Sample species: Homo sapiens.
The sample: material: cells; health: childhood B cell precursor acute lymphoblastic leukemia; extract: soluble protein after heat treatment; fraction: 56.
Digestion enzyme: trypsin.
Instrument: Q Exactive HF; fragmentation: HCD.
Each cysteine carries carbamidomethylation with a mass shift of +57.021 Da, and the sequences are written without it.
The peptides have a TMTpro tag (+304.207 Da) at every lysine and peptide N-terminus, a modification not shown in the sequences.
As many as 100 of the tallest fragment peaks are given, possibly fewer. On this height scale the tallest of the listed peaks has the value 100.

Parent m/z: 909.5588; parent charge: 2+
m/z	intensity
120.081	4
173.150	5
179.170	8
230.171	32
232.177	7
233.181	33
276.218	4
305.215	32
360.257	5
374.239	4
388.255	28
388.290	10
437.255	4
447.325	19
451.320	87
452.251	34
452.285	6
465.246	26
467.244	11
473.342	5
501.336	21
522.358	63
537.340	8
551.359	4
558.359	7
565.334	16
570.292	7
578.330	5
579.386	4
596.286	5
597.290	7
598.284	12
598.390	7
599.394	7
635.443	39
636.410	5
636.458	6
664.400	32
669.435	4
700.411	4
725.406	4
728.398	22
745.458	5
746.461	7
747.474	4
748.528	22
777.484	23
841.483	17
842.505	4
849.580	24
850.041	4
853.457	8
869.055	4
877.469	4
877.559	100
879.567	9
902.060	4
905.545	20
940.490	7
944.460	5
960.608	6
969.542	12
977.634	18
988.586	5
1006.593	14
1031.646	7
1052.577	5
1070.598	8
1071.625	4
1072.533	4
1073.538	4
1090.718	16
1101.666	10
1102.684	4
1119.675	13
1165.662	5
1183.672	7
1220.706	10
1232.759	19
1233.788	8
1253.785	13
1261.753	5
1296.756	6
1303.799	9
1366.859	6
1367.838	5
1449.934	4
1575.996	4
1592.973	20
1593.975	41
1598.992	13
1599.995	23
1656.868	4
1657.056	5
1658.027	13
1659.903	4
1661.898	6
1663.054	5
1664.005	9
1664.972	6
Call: M[Oxidation]IYLQTLLAK
Estimated confidence: 99%
Alternative assignments: nothing close
PTMs: oxidation on M1
Elemental formula: C72[13C]14H146N14[15N]4O21S
Calculated mass: 1817.0982 Da
Error: +2.7 ppm
Backbone bonds with an ion: 9 of 9
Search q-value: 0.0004
Protein match: Breakpoint cluster region protein (BCR, P11274)
Organism: Homo sapiens
Assignments: y1 (451.32) | y2 (522.36) | y3 (635.44) | y4 (748.53) | y5 (849.58) | y6 (977.63) | y7 (1090.72) | y8 (1253.79) | y9 (1366.86) | b1 (452.25) | b2 (565.33) | b3 (728.40) | b4 (841.48) | b5 (969.54) | b6 (1070.60) | b7 (1183.67) | b8 (1296.76) | y6-NH3 (960.61) | b2-CH4SO (501.34) | b3-CH4SO (664.40) | b4-CH4SO (777.48) | b5-CH4SO (905.55) | b6-CH4SO (1006.59) | b6-H2O (1052.58) | b7-CH4SO (1119.68) | b7-H2O (1165.66) | b8-CH4SO (1232.76) | b9-CH4SO (1303.80) | a2 (537.34) | a3 (700.41) | p-CH4SO++ (877.56) | cleaved tag (305.22)